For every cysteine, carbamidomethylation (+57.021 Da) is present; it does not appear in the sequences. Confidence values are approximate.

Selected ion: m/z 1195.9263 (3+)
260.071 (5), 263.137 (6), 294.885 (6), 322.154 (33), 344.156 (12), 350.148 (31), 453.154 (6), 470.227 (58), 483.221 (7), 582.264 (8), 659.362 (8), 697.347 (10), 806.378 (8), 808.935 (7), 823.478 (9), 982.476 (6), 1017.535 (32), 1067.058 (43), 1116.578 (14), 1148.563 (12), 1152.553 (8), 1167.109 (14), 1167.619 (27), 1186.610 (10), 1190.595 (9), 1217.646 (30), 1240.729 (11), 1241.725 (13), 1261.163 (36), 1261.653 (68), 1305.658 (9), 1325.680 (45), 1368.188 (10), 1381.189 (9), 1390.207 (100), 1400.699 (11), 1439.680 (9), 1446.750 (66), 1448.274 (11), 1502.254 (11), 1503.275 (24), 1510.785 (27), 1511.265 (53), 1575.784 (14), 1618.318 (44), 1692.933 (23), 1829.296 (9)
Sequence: YWSQQIEESTTVVTTQSAEVGAAETTLTELRR with an M+1 precursor
Match probability: 0.90
Mods: none; Molecular formula: C153H246N42O57; Intensity explained: 59%; Bond coverage: 13 of 31; Species: Homo sapiens
Fragment annotation:
y12++ 659.362
y15++ 808.935
y19++ 1017.535
y20++ 1067.058
y21++ 1116.578
y22++ 1167.109
y23++ 1217.646
y24++ 1261.163
y25++ 1325.680
y26++ 1390.207
y27++ 1446.750
y28++ 1510.785
y30++ 1618.318
b2 350.148
b6 806.378
y26-H2O++ 1381.189
y28-NH3++ 1502.254
a2 322.154
internal SQQ 344.156
y22++ M+1 1167.619

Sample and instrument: The sample was taken from Homo sapiens. Experimental condition: material: lung tissue; clinical group: adjacent non-malignant lung tissue; method: nanoLC-MS/MS, Q Exactive Plus, data-dependent, label-free. Protein digestion was performed with trypsin. Dissociation method: HCD.